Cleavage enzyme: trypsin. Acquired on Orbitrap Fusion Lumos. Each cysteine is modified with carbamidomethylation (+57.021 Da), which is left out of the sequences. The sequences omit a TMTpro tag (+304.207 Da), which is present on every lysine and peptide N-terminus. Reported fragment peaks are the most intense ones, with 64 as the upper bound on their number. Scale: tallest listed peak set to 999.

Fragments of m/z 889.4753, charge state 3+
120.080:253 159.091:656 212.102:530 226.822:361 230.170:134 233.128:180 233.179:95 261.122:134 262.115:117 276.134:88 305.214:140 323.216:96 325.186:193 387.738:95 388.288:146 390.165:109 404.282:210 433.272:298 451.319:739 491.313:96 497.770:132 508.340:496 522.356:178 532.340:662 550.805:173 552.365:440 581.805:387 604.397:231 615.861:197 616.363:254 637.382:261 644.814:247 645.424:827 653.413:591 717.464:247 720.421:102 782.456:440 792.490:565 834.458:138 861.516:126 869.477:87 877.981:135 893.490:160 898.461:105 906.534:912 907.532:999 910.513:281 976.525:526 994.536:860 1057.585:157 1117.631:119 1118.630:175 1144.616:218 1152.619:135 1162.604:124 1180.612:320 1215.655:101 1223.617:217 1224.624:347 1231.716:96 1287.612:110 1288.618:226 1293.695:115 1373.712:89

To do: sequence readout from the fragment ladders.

The precursor has m/z 889.4753 and charge 3+, which gives a neutral mass of 2665.404 Da.

y ions read from the C-terminal end; the starting point is water plus a proton (19.018):
y1 451.319: +432.301 = K(+304.21)
y2 552.365: +101.046 = T
y3 653.413: +101.048 = T
y4 782.456: +129.043 = E
y5 910.513: +128.057 = Q
y6 1057.585: +147.072 = F
y7 1144.616: +87.031 = S
y8 1215.655: +71.039 = A
y10 1373.712: +158.057 = a gap, perhaps A + S, or G + T
What is left from the last y ion to MH+: 1292.70 = residues left unassigned

b ladder, read from the N-terminal end, beginning with a proton (1.007):
b1 404.282: +403.275 = V with the terminal +304.21
b2 491.313: +87.031 = S
b3 604.397: +113.084 = L/I
b? 994.536: +390.139 = residues left unassigned
b? 1180.612: +186.076 = W
b? 1293.695: +113.083 = L/I

Putting the steps together: VSL[390.139 Da]WL[158.057 Da]ASFQETTK. This is not a full sequence. L stands for leucine or isoleucine, which have the same mass.

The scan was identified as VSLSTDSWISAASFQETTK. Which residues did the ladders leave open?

390.139: STDS, 390.139 by calculation
158.057: SA, 158.069 by calculation
The peptide's calculated mass is 2665.410 Da.

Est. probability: 0.99
Identified fragments: [(994.536, "b(7)"), (451.319, "y(1)"), (159.091, "immonium W"), (653.413, "y(3)"), (976.525, "b(7)-18"), (552.365, "y(2)"), (782.456, "y(4)"), (1180.612, "b(8)"), (910.513, "y(5)"), (120.080, "immonium F"), (604.397, "b(3)"), (1144.616, "y(7)"), (404.282, "b(1)"), (893.490, "y(5)-17"), (1057.585, "y(6)"), (305.214, "cleaved tag"), (1152.619, "a(8)"), (1162.604, "b(8)-18"), (1293.695, "b(9)"), (1215.655, "y(8)"), (491.313, "b(2)"), (1373.712, "y(10)")]